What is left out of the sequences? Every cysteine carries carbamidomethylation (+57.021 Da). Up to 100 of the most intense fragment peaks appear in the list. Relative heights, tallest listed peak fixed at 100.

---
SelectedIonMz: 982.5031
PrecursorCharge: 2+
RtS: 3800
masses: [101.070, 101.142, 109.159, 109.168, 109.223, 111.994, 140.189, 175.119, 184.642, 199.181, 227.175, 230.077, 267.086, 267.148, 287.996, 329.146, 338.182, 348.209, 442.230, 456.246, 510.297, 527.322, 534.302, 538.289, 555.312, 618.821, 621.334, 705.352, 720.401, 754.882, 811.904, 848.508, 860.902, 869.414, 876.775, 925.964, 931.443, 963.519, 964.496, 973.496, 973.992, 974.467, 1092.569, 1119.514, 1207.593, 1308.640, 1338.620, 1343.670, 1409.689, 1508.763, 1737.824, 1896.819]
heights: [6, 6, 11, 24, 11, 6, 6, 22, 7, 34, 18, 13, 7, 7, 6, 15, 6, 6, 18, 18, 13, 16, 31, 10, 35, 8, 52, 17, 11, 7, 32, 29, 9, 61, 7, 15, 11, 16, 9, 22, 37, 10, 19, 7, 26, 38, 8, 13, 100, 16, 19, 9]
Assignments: 175.12: y_1, 338.18: y_2, 534.30: y_4, 621.33: y_5, 720.40: y_6, 848.51: y_7, 963.52: y_8, 1092.57: y_9, 1207.59: y_10, 1308.64: y_11, 1409.69: y_12, 705.35: y_12^2+, 1508.76: y_13, 754.88: y_13^2+, 811.90: y_14^2+, 1737.82: y_15, 869.41: y_15^2+, 925.96: y_16^2+, 227.18: b_2, 456.25: b_4, 555.31: b_5, 1343.67: b_12, 860.90: y_15-17^2+, 538.29: b_5-17, 199.18: a_2, 527.32: a_5, 973.50: prec-18^2+, 973.99: prec-17^2+, 230.08: int. DN, 329.15: int. DNV, 442.23: int. IDNV
Call: LIDNVTTDEDKVSPVYR
Estimated confidence: almost certain, 99%
Mods: none
Molecular formula: C85H138N22O31
Mass error: +0.9 ppm
Matched intensity: 81%
Cleavages seen: 15 of 16
Protein: VHS domain-containing protein (AXG93_3005s1230, A0A176WLE0)
Position in protein: 16-32
Neutral mass: 1962.992 Da
Residues whose order the peaks leave open: P14-V15

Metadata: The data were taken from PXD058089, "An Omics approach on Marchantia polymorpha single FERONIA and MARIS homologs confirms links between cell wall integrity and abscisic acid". The sample was obtained from Marchantia polymorpha. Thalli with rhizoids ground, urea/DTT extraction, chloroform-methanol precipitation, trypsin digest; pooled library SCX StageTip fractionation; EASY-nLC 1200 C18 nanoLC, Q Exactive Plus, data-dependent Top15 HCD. enzyme=trypsin. How were the spectra acquired? On Q Exactive Plus, using HCD.